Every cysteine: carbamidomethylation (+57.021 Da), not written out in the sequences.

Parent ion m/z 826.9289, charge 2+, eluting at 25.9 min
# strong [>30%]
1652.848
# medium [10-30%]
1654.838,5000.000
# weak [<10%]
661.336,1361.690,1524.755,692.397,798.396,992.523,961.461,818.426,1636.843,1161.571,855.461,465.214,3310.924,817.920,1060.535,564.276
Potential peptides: {"KYSVTIYHPVGTCK": 0.99}
Theoretical neutral mass: 1651.8392 Da
Matched intensity: 75%
Cleavages seen: 6 of 13
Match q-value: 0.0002
Neutral mass: 1651.843 Da
Identified fragments: 465.214 y4, 661.336 y6, 692.397 b6, 798.396 y7, 817.920 precursor-H2O^2, 855.461 b7, 961.461 y8, 992.523 b8, 1361.690 y12, 1524.755 y13, 1652.848 precursor

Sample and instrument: Organism of origin: Adineta vaga. Conditions of this sample: material: whole animal soluble protein extract. Digestion enzyme: trypsin. The mass spectrometer used for acquisition was timsTOF Pro.